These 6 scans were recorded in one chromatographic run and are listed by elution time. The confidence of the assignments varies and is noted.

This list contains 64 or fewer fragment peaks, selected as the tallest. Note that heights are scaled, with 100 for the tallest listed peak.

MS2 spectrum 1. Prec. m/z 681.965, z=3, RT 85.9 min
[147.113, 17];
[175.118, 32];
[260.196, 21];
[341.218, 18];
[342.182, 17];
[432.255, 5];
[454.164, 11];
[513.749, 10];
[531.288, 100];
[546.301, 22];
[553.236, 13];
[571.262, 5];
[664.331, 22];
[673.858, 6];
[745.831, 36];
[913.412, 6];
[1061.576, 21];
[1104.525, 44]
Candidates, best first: {"GDGSHVFSDDLDDHNSAVR via the M+1 peak": "99%"}
Matched peaks:
y13++	745.831
y1	175.118
y5	546.301
y6++	342.182
b6	553.236
b5	454.164
y9++	513.749
y8	913.412
y4	432.255
y10++	571.262

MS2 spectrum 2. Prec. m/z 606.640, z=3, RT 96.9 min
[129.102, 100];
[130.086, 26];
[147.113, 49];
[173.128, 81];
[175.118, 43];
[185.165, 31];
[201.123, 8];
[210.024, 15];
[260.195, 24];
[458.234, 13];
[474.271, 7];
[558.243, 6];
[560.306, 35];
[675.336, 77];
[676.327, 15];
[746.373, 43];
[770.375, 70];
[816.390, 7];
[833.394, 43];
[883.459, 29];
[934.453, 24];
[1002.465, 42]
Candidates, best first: {"NDN[Deamidated]GRLVLTSADGQDIK via the M+1 peak": "65%", "N[Deamidated]DNGRLVLTSADGQDIK via the M+1 peak": "20%"}
Matched peaks (first sequence):
y1-H2O	129.102
y6	675.336
b7	770.375
y1	147.113
y8	833.394
y7	746.373
y5	560.306
b8	883.459
y1-NH3	130.086
y2	260.195
y9	934.453

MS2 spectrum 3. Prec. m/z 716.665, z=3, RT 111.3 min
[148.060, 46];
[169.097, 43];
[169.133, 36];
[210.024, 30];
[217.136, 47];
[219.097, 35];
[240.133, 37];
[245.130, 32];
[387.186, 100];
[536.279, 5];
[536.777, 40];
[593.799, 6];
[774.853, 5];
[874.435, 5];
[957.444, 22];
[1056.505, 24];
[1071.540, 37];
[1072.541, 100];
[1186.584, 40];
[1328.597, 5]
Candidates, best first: {"GRNN[Deamidated]VAGGTEVYAEEAAAPAAE": "40%", "GRN[Deamidated]NVAGGTEVYAEEAAAPAAE": "40%"}
Matched peaks (first sequence):
y4	387.186
y1	148.060
int(AAP)	240.133
y2	219.097
b11	1056.505
b10	957.444
b15++	774.853

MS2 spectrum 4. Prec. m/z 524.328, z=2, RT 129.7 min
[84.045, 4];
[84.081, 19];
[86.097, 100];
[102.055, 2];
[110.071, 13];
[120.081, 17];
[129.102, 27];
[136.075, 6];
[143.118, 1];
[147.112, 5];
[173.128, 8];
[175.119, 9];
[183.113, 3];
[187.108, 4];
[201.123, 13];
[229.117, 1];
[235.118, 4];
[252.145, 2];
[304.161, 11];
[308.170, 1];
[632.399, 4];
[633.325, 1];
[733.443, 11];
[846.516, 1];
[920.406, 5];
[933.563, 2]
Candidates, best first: {"LSITVTTALK via the M+1 peak": "99%"}
Matched peaks:
imm(L/I)	86.097
y1-H2O	129.102
imm(K-NH3)	84.081
b2	201.123
y7	733.443
a2	173.128
y1	147.112
y6	632.399
b2-H2O	183.113
y9	933.563
y8	846.516

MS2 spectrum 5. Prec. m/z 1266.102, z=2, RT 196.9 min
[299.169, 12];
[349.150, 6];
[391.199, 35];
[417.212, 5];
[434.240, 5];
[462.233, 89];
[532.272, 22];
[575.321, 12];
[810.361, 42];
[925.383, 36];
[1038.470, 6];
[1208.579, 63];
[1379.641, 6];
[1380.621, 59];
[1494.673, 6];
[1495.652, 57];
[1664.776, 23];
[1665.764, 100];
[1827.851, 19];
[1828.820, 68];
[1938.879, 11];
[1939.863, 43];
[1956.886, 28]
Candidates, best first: {"LYNAIQYGIDGN[Deamidated]GLIDYDEVER": "98%"}
Matched peaks:
y15	1665.764
b4	462.233
y16	1828.820
b11	1208.579
b13	1380.621
y13	1495.652
y17-NH3	1939.863
y6	810.361
y7	925.383
b3	391.199
y17	1956.886
y4	532.272
int(NAI)	299.169
b5	575.321
y17-H2O	1938.879
int(YNA)	349.150
y8	1038.470
a4	434.240

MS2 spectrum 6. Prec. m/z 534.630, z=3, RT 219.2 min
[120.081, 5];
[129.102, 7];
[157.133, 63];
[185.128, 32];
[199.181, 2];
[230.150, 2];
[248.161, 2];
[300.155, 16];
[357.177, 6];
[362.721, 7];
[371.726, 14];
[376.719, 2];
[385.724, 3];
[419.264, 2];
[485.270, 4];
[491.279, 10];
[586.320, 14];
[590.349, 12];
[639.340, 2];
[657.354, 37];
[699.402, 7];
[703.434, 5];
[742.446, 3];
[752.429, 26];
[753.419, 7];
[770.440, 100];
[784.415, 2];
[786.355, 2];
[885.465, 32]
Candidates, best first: {"QGASALEELLVGSVTK": "90%"}
Matched peaks:
y6	590.349
y5	491.279
y1-H2O	129.102
y7	703.434
b8	786.355
y2	248.161
y2-H2O	230.150

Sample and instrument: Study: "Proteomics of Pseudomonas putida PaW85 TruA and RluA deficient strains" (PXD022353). Sample species: Pseudomonas putida KT2440. Sample conditions: strain: PaW85 (KT2440 isogenic); material: whole cells; genotype: wild type; medium: M9 glucose + casamino acids; time: mid-log phase. Protease: trypsin. Which instrument? LTQ Orbitrap XL.